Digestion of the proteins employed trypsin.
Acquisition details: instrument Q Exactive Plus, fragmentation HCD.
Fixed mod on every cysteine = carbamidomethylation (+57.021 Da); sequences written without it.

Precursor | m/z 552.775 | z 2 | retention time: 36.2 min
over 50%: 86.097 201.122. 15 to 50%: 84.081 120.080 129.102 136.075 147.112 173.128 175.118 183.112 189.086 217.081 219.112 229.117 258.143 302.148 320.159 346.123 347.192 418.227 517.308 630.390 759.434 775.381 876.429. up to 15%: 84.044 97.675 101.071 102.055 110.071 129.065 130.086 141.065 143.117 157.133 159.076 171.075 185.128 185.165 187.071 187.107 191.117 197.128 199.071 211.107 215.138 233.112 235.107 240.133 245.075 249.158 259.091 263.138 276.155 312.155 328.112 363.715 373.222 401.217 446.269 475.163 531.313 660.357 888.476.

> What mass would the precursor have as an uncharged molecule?
1103.535 Da = 2 × (m/z − 1.00728).

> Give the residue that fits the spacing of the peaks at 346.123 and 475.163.
Here the gap is 129.040, a match for glutamate (E) with its residue mass of 129.043.

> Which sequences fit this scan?
TDEEIATAVR (0.90)

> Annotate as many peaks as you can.
imm. E-H2O = 84.04 | imm. L/I = 86.10 | imm. E = 102.06 | y1 = 175.12 | a2 = 189.09 | b2-H2O = 199.07 | b2 = 217.08 | b3-H2O = 328.11 | b3 = 346.12 | y4 = 446.27 | b4 = 475.16 | y5 = 517.31 | y6 = 630.39 | y7 = 759.43 | y8 = 888.48

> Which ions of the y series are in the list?
y1, y4, y5, y6, y7 and y8.